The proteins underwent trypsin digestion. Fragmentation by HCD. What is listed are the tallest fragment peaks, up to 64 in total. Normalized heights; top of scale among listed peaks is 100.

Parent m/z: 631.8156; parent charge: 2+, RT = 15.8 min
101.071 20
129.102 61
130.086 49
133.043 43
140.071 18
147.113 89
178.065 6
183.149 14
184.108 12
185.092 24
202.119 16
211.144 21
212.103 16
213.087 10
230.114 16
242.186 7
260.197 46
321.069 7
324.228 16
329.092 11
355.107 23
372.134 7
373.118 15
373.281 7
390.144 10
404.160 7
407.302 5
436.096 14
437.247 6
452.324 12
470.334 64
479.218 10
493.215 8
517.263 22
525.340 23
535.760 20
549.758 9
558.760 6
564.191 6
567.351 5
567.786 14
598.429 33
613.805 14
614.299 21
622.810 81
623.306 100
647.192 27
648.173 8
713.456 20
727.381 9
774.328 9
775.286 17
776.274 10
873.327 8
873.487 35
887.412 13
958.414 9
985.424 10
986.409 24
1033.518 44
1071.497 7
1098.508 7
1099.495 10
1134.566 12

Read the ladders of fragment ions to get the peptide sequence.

With m/z 631.8156 and charge 2+, the precursor has a neutral mass of 1261.617 Da.

y ions in order from the C-terminus, measured from water plus a proton (19.018):
y1 147.113: +128.095 = K
y2 260.197: +113.084 = L/I
y3 373.281: +113.084 = L/I
y4 470.334: +97.053 = P
y5 598.429: +128.095 = K
y6 713.456: +115.027 = D
y7 873.487: +160.031 = C(+57.02)
y8 1033.518: +160.031 = C(+57.02)
y9 1134.566: +101.048 = T
Subtracting the last y ion from MH+: 128.06 = Q

Reading from the N-terminal end, the b series starts at a proton (1.007):
b2 230.114: +229.107 = a gap that could be Q + T
b3 390.144: +160.030 = C(+57.02)

Match: QTC[Carbamidomethyl]C[Carbamidomethyl]DKPLLK, calculated mass 1261.616 Da. The steps do not tell L from I, so the letters chosen there are not shown by the ladders.

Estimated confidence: 0.99
Identified fragments: y1 = 147.11, y2 = 260.20, y3 = 373.28, y4 = 470.33, y5 = 598.43, y6 = 713.46, y7 = 873.49, y7(2+) = 437.25, y8 = 1033.52, y8(2+) = 517.26, y9 = 1134.57, y9(2+) = 567.79, b2 = 230.11, b3 = 390.14, b9(2+) = 558.76, y1-H2O = 129.10, y1-NH3 = 130.09, y2-H2O = 242.19, y4-H2O = 452.32, b2-H2O = 212.10, b2-NH3 = 213.09, b3-H2O = 372.13, b3-NH3 = 373.12, b5-H2O = 647.19, b5-NH3 = 648.17, b6-H2O = 775.29, b6-NH3 = 776.27, b7-NH3 = 873.33, b8-H2O = 985.42, b8-NH3 = 986.41, b8-H2O(2+) = 493.22, b9-H2O = 1098.51, b9-NH3 = 1099.50, b9-H2O(2+) = 549.76, a1 = 101.07, a2 = 202.12, precursor-H2O(2+) = 622.81, precursor-NH3(2+) = 623.31, internal PL-CO = 183.15, internal PL = 211.14, internal C[Carbamidomethyl]C[Carbamidomethyl] = 321.07, internal PLL = 324.23, internal C[Carbamidomethyl]DK = 404.16, internal C[Carbamidomethyl]C[Carbamidomethyl]D = 436.10, internal C[Carbamidomethyl]C[Carbamidomethyl]DK = 564.19, imm(C(cam)) = 133.04